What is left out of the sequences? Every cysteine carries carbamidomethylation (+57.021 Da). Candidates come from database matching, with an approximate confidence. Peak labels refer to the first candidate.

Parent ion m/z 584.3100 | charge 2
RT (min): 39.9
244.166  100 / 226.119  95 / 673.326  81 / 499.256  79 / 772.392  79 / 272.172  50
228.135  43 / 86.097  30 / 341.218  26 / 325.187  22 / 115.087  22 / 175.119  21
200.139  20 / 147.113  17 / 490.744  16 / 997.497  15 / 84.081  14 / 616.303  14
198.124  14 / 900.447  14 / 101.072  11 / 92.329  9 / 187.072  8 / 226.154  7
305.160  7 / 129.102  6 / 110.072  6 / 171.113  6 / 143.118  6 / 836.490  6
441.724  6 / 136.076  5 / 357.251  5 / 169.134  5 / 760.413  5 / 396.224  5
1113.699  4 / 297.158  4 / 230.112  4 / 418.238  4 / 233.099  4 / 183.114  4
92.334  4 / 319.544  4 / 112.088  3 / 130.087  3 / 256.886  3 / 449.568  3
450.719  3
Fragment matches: 101.07 imm. Q | 112.09 imm. R-NH3 | 143.12 a2+ | 171.11 b2+ | 175.12 y1+ | 198.12 int PQ-CO | 200.14 int QV-CO | 226.12 int PQ | 228.14 int QV | 272.17 y2+ | 297.16 int APQ | 325.19 int PQV | 396.22 b4+ | 441.72 y9-H2O++ | 490.74 y10-NH3++ | 499.26 y10++ | 616.30 y6+ | 673.33 y7+ | 772.39 y8+ | 900.45 y9+ | 997.50 y10+
Proposed peptide: VAPQVGGGTEPR
Probability correct: 99%
Monoisotopic mass: 1166.6044 Da
Error: +0.9 ppm
Intensity explained: 65%
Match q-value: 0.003
Order not fixed by the main ion series: V1-A2, G7-E10

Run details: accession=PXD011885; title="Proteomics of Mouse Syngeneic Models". Sampled organism(s): Mus musculus. Sample conditions: strain: LLCsr; tumor type: lung cancer; extract: membrane-enriched fraction. Proteins were cut into peptides with trypsin. MS instrument: Q Exactive | fragmentation: HCD.